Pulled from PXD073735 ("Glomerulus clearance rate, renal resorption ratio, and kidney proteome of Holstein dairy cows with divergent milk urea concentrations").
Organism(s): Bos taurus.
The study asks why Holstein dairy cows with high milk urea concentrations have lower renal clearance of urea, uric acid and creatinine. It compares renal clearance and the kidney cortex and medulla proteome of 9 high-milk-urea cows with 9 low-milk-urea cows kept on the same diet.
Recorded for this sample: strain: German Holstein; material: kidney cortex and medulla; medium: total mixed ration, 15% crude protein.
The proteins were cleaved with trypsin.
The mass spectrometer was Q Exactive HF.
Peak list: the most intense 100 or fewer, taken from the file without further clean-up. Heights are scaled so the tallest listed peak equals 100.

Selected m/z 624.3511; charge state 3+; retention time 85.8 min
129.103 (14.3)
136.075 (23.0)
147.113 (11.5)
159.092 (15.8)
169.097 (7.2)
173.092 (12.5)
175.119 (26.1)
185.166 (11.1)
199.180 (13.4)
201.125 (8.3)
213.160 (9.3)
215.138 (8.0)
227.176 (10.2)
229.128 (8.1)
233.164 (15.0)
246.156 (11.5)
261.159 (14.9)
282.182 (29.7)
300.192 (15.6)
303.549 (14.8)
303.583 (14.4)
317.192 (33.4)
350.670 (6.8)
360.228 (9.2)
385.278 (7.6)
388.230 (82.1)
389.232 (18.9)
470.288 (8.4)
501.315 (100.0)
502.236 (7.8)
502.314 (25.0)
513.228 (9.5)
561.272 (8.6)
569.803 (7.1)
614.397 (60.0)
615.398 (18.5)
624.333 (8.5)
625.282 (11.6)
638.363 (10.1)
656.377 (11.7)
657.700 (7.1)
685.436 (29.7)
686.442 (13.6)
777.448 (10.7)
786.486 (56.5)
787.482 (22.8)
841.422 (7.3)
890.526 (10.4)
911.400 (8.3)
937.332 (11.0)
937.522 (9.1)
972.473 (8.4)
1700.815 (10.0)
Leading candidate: VSLLGWSDGGITALIAAAR (very high)
PTMs: none
Elemental formula: C84H139N23O25
Monoisotopic mass: 1870.0312 Da
Precursor error: +0.1 ppm
Bonds covered: 11 of 18
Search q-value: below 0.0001
Protein's organism: Bos taurus
Precursor neutral mass: 1870.031 Da
Assigned peaks: 159.092 [imm. W]; 169.097 [b2-H2O+]; 173.092 [TA internal]; 175.119 [y1+]; 199.180 [LL-CO internal]; 201.125 [SL internal]; 215.138 [IT internal]; 227.176 [LL internal]; 229.128 [y2-NH3+]; 246.156 [y2+]; 282.182 [b3-H2O+]; 300.192 [b3+]; 317.192 [y3+]; 388.230 [y4+]; 389.232 [y4+ M+1]; 470.288 [y10-NH3++]; 501.315 [y5+]; 502.314 [y5+ M+1]; 614.397 [y6+]; 615.398 [y6+ M+1]; 638.363 [b6-H2O+]; 656.377 [b6+]; 685.436 [y7+]; 686.442 [y7+ M+1]; 786.486 [y8+]; 787.482 [y8+ M+1]; 972.473 [b10+]